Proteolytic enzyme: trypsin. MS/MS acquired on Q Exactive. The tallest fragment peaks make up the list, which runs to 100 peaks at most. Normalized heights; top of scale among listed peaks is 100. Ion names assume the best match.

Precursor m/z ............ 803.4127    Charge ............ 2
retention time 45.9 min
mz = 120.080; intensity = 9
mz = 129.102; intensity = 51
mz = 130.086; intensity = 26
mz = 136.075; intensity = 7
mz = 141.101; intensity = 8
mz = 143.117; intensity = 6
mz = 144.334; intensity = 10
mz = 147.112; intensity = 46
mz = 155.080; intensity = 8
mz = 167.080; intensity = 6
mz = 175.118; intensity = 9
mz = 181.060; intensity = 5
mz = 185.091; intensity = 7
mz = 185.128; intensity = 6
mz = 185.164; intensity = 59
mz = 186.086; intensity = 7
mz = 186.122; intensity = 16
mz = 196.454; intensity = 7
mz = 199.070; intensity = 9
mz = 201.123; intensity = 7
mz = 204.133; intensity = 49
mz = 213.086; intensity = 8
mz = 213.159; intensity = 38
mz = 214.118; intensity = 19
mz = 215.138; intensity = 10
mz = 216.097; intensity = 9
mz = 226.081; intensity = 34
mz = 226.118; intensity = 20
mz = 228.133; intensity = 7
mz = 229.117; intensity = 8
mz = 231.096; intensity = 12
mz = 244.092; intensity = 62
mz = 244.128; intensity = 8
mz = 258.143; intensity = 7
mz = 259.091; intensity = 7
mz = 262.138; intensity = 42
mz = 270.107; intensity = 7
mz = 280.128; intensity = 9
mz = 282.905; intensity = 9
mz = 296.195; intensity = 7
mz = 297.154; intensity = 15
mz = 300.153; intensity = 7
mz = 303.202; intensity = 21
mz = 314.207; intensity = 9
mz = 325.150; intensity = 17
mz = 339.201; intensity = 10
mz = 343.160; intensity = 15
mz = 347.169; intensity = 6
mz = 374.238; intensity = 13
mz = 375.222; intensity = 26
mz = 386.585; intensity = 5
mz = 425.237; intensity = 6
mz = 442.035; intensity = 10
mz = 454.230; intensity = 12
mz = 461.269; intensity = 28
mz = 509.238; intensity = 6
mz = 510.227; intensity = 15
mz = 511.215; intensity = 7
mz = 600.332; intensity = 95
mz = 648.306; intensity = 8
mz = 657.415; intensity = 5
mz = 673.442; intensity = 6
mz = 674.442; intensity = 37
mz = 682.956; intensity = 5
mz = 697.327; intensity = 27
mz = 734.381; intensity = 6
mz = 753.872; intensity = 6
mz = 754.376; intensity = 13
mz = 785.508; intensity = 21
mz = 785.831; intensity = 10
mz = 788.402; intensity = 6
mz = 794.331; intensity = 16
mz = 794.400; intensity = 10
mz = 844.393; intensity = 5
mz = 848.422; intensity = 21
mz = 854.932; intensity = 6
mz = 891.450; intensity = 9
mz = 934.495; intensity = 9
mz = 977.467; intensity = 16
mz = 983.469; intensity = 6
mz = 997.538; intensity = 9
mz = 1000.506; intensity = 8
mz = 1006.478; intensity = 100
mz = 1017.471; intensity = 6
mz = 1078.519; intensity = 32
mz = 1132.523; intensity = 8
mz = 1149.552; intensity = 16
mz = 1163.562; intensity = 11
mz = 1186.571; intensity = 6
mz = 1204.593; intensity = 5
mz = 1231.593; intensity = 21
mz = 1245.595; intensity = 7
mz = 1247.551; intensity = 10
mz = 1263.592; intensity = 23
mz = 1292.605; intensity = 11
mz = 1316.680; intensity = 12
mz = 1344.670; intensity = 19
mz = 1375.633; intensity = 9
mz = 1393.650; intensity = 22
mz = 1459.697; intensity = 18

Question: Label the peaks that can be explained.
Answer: {"y(1)": 147.112, "y(2)": 262.138, "y(3)": 375.222, "y(5)": 600.332, "y(8)": 1000.506, "y(9)": 1163.562, "y(10)": 1292.605, "y(11)": 1393.650, "y(11) 2+": 697.327, "y(12) 2+": 753.872, "b(2)": 213.159, "b(3)": 314.207, "b(7)": 891.450, "b(8)": 1006.478, "b(10)": 1231.593, "b(11)": 1344.670, "b(12)": 1459.697, "y(1)-H2O": 129.102, "y(1)-NH3": 130.086, "y(2)-H2O": 244.128, "y(8)-NH3": 983.469, "y(11)-H2O": 1375.633, "b(3)-H2O": 296.195, "b(4)-H2O": 425.237, "a(2)": 185.164, "a(11)": 1316.680, "precursor-H2O 2+": 794.400, "DP-CO internal": 185.091, "LD-CO internal": 201.123, "DP internal": 213.086, "LT internal": 215.138, "PQ internal": 226.118, "LD internal": 229.117, "TE internal": 231.096, "PQL internal": 339.201, "DPQL internal": 454.230, "imm(Y)": 136.075}

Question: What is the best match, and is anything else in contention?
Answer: VLTEYERDPQLDK - confident, 98%
Probably co-isolated: ENVNATENC(cam)ISAVGK [z=2] - y(2) 204.133, b(2) 244.092, y(3) 303.202, b(3) 343.160, y(4) 374.238, y(5) 461.269, y(7) 734.381, y(8) 848.422, y(9) 977.467, y(10) 1078.519, y(11) 1149.552, y(12) 1263.592